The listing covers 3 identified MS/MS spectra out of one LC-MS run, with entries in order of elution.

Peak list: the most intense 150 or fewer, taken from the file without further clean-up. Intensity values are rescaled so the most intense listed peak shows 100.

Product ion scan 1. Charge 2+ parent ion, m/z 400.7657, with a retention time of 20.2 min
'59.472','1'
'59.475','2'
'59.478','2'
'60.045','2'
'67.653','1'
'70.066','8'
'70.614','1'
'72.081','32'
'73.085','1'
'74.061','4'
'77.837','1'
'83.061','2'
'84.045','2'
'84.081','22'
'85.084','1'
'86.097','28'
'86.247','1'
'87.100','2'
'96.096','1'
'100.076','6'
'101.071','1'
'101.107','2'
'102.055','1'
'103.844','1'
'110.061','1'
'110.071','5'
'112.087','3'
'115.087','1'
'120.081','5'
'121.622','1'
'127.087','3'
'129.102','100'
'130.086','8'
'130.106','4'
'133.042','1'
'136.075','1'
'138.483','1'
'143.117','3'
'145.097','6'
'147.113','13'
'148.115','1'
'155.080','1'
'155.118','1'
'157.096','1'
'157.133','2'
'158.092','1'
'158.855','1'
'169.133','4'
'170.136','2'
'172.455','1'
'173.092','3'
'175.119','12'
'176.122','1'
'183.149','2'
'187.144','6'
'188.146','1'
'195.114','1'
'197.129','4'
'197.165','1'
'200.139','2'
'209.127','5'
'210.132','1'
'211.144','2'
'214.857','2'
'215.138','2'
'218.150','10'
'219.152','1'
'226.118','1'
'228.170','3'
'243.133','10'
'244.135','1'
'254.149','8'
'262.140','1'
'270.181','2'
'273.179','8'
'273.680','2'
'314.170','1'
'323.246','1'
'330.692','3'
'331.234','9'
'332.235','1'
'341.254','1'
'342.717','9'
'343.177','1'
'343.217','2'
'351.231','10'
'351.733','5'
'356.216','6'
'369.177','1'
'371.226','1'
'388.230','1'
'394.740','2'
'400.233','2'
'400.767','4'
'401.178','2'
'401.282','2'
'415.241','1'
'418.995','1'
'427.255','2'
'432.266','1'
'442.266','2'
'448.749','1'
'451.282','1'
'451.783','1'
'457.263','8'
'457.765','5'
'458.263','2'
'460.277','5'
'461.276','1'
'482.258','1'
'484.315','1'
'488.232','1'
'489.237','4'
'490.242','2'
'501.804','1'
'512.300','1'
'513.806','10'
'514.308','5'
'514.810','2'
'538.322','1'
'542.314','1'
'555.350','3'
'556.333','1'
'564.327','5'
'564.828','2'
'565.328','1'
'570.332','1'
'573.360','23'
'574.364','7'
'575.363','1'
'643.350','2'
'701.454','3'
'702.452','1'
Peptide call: VKLELAK [firm, 99%]
Formula: C37H69N9O10
Organism: Rattus norvegicus
Residues the ladder does not order: none
Identified fragments:
- y1, 147.113
- y2, 218.150
- y3, 331.234
- y4, 460.277
- y5, 573.360
- y6, 701.454
- y6^2, 351.231
- b2, 228.170
- b3, 341.254
- y1-18, 129.102
- y1-17, 130.086
- y2-18, 200.139
- y4-18, 442.266
- y5-18, 555.350
- y5-17, 556.333
- y6-17^2, 342.717
- b2-17, 211.144
- b3-18, 323.246
- precursor^2, 400.767
- int(ELA), 314.170
- int(LEL), 356.216
- int(KLE), 371.226
- int(LELA), 427.255
- int(KLEL), 484.315
- V immonium, 72.081
- E-18 immonium, 84.045
- K-17 immonium, 84.081
- L/I immonium, 86.097
- K immonium, 101.107
- E immonium, 102.055
- V immonium isotope, 73.085
- K-17 immonium isotope, 85.084
- L/I immonium isotope, 87.100
- y1-18 isotope, 130.106
- y1 isotope, 148.115
- y2 isotope, 219.152
- y3 isotope, 332.235
- y6-17^2 isotope, 343.217
- y6^2 isotope, 351.733
- y5 isotope, 574.364
- y5 2nd isotope, 575.363
- y6 isotope, 702.452

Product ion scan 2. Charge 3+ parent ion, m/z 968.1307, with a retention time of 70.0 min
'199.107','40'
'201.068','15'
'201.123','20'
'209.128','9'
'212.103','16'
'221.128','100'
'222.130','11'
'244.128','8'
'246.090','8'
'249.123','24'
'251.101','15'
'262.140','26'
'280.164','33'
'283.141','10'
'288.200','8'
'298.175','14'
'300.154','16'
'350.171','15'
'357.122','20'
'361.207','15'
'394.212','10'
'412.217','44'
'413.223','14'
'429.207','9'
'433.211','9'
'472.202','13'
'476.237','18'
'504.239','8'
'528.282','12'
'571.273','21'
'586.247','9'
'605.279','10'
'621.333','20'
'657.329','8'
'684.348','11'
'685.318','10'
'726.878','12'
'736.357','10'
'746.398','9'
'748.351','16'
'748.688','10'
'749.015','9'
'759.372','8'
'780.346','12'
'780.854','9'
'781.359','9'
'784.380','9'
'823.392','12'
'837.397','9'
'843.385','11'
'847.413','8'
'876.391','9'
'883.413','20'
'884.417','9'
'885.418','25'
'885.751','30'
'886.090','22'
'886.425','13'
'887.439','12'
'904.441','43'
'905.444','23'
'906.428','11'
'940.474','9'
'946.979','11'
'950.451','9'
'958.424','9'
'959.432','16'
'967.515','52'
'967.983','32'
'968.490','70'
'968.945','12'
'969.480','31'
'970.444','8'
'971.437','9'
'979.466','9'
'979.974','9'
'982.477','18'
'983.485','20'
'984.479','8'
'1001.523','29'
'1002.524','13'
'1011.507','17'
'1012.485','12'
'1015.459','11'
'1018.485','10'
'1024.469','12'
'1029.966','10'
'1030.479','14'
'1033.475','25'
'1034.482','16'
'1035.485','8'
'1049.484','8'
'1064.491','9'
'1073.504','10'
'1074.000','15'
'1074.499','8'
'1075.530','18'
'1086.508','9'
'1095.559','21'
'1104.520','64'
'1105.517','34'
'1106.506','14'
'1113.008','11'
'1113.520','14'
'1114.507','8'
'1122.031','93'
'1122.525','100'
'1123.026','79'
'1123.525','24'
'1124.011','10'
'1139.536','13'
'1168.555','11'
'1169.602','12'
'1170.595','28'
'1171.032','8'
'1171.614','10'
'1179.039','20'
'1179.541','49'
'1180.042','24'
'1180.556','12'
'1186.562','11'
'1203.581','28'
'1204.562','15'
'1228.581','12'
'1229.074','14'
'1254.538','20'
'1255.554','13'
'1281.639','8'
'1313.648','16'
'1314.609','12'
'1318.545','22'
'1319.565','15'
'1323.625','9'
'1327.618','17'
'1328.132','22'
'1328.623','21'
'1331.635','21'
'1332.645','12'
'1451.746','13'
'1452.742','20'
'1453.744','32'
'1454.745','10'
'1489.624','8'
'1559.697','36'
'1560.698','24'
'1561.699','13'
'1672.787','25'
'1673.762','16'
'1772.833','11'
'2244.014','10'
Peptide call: TFPTVNPSTGEVIC(nem)QVAEGNKEDVDK [firm, 99%]
Formula: C124H196N32O46S
Organism: Rattus norvegicus
Residues the ladder does not order: T1-F2, P3-T4, G10-V12, N20-K21, D25-K26
Identified fragments:
- y2, 262.140
- y3, 361.207
- y4, 476.237
- y5, 605.279
- y7, 847.413
- y8, 904.441
- y9, 1033.475
- y10, 1104.520
- y11, 1203.581
- y12, 1331.635
- y13, 1559.697
- y13^2, 780.346
- y14, 1672.787
- y17^2, 979.466
- y18^2, 1029.966
- y19^2, 1073.504
- y20^2, 1122.031
- y21^2, 1179.039
- y22^2, 1228.581
- y24^2, 1327.618
- y24^3, 885.418
- b2, 249.123
- y2-18, 244.128
- y9-18, 1015.459
- y10-18, 1086.508
- y11-17, 1186.562
- y12-18, 1313.648
- y12-17, 1314.609
- y12-18^2, 657.329
- y17-18^2, 970.444
- y19-18^2, 1064.491
- y20-18^2, 1113.008
- b4-18, 429.207
- b5-18, 528.282
- b11-17, 1114.507
- a2, 221.128
- int(PTV-18), 280.164
- int(PTV), 298.175
- int(VAE), 300.154
- int(PTVN), 412.217
- int(PSTGE), 472.202
- int(PSTGEV), 571.273
- a2 isotope, 222.130
- int(PTVN) isotope, 413.223
- y13^2 isotope, 780.854
- y13^2 2nd isotope, 781.359
- y24^3 isotope, 885.751
- y24^3 2nd isotope, 886.090
- y24^3 3rd isotope, 886.425
- y8 isotope, 905.444
- y17^2 isotope, 979.974
- y9 isotope, 1034.482
- y9 2nd isotope, 1035.485
- y19^2 isotope, 1074.000
- y19^2 2nd isotope, 1074.499
- y10 isotope, 1105.517
- y20^2 isotope, 1122.525
- y20^2 2nd isotope, 1123.026
- y20^2 3rd isotope, 1123.525
- y21^2 isotope, 1179.541
- y21^2 2nd isotope, 1180.042
- y22^2 isotope, 1229.074
- y12 isotope, 1332.645
- y13 isotope, 1560.698
- y13 2nd isotope, 1561.699

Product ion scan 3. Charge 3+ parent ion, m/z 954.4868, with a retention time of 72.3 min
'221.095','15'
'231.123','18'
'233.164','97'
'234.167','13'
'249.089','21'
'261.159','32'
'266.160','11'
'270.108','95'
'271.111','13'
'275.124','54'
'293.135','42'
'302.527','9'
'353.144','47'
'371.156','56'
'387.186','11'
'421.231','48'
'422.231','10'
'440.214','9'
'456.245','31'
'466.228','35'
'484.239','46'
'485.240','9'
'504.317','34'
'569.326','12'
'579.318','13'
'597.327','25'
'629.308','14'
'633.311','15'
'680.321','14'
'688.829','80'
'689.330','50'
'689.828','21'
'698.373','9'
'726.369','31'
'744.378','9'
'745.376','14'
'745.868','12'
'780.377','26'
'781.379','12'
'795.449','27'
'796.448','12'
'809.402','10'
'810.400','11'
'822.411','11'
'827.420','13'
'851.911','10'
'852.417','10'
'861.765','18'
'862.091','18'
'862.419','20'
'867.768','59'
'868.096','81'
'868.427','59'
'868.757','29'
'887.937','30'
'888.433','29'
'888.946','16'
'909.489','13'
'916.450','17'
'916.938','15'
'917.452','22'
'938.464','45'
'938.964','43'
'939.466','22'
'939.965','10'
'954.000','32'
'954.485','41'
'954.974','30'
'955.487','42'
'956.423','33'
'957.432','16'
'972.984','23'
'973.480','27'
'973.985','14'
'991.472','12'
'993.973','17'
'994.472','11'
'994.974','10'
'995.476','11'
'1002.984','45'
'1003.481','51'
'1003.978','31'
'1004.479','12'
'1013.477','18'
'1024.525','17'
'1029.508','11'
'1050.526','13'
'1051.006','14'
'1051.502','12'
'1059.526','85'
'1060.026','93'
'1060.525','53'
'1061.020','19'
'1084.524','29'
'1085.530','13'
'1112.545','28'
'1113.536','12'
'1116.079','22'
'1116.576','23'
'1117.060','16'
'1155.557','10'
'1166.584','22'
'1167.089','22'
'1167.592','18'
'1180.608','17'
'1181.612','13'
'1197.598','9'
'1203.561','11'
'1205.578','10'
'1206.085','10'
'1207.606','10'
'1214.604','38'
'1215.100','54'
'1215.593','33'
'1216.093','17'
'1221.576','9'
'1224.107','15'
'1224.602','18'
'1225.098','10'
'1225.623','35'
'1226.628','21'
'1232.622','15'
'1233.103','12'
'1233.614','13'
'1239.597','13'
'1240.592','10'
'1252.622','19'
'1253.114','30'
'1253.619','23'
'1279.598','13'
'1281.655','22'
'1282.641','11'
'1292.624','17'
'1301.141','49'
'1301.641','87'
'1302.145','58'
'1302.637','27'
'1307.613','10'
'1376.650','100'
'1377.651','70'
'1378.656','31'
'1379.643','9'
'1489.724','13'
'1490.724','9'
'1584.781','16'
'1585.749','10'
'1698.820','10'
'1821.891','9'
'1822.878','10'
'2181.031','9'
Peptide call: IFPGDTILETGEVIPPMRDFPDKHH [good, 90%]
Formula: C130H197N33O38S
Organism: Rattus norvegicus
Residues the ladder does not order: I1-F2, G11-V13, P16-D19, P21-D22
Identified fragments:
- y2, 293.135
- y3, 421.231
- y5, 633.311
- y6, 780.377
- y10, 1279.598
- y11, 1376.650
- y11^2, 688.829
- y12, 1489.724
- y12^2, 745.376
- y15^2, 887.937
- y16^2, 938.464
- y17^2, 1002.984
- y18^2, 1059.526
- y19^2, 1116.079
- y20^2, 1166.584
- y21^2, 1224.107
- y22^2, 1252.622
- y23^2, 1301.141
- y23^3, 867.768
- b2, 261.159
- y2-18, 275.124
- y11-17^2, 680.321
- y17-18^2, 993.973
- y18-18^2, 1050.526
- y18-17^2, 1051.006
- y23-17^2, 1292.624
- a2, 233.164
- precursor^3, 954.485
- int(PGD), 270.108
- int(PGDT), 371.156
- int(GDTI), 387.186
- int(PGDTI), 484.239
- int(PGDTIL), 597.327
- a2 isotope, 234.167
- int(PGD) isotope, 271.111
- y3 isotope, 422.231
- int(PGDTI) isotope, 485.240
- y11^2 isotope, 689.330
- y11^2 2nd isotope, 689.828
- y6 isotope, 781.379
- y23^3 isotope, 868.096
- y23^3 2nd isotope, 868.427
- y23^3 3rd isotope, 868.757
- y15^2 isotope, 888.433
- y16^2 isotope, 938.964
- y16^2 2nd isotope, 939.466
- y16^2 3rd isotope, 939.965
- y17-18^2 isotope, 994.472
- y17-18^2 2nd isotope, 994.974
- y17-18^2 3rd isotope, 995.476
- y17^2 isotope, 1003.481
- y17^2 2nd isotope, 1003.978
- y17^2 3rd isotope, 1004.479
- y18-17^2 isotope, 1051.502
- y18^2 isotope, 1060.026
- y18^2 2nd isotope, 1060.525
- y18^2 3rd isotope, 1061.020
- y19^2 isotope, 1116.576
- y20^2 isotope, 1167.089
- y20^2 2nd isotope, 1167.592
- y21^2 isotope, 1224.602
- y21^2 2nd isotope, 1225.098
- y22^2 isotope, 1253.114
- y22^2 2nd isotope, 1253.619
- y23^2 isotope, 1301.641
- y23^2 2nd isotope, 1302.145
- y23^2 3rd isotope, 1302.637
- y11 isotope, 1377.651
- y11 2nd isotope, 1378.656
- y12 isotope, 1490.724
Apparently also in the isolation window: M(ox)TPSGYTLDQC(nem)IQTGVDNPGHPFIK [z=3] - b2 249.089, y4 504.317, y7 795.449, y8 909.489, y9 1024.525, y11 1180.608, y12 1281.655

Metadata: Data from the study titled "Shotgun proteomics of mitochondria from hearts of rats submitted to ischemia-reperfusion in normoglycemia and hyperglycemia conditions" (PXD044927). The biological source of the sample is Rattus norvegicus. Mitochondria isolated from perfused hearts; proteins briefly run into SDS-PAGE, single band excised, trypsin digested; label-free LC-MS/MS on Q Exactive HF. Recorded for this sample: material: cardiac mitochondria; treatment: ex vivo ischemia-reperfusion; medium: hyperglycemic Krebs-Henseleit buffer. Protease for the digest: trypsin. What were the spectra measured on? Q Exactive HF.